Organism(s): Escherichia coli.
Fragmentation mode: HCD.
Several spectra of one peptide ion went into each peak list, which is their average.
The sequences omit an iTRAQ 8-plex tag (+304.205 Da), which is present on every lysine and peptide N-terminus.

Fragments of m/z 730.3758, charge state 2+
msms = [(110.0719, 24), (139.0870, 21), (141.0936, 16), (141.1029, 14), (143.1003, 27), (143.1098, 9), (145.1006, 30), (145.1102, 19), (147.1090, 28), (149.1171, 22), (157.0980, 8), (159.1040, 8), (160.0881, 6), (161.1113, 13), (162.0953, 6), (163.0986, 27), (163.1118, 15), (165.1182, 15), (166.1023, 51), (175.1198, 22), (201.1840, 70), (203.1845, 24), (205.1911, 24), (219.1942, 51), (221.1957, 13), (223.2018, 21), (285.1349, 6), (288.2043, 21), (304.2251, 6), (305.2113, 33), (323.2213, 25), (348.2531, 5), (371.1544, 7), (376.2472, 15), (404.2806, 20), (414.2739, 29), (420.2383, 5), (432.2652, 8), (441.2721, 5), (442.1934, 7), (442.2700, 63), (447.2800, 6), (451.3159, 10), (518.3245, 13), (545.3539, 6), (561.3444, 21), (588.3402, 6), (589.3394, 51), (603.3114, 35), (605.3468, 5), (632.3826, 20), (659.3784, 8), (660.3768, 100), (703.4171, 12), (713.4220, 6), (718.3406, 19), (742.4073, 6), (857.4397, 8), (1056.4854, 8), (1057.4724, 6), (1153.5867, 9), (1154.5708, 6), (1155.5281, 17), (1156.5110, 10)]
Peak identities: imm H 110.0719 | y1 175.1198 | y2 288.2043 | intact tag 305.2113 | b1 404.2806 | b2 518.3245 | b3-NH3 588.3402 | y5 603.3114 | b3 605.3468 | y6 718.3406 | b4 742.4073 | b5 857.4397 | y9 1056.4854 | y9 M+1 1057.4724 | b8-NH3 1155.5281
Rank 1: VNSHN(deam)GEELR (99%)
Mods: deamidation on N5
Formula: C53[13C]7H98N19[15N]O22
Intensity explained: 20%
Protein's organism: Escherichia coli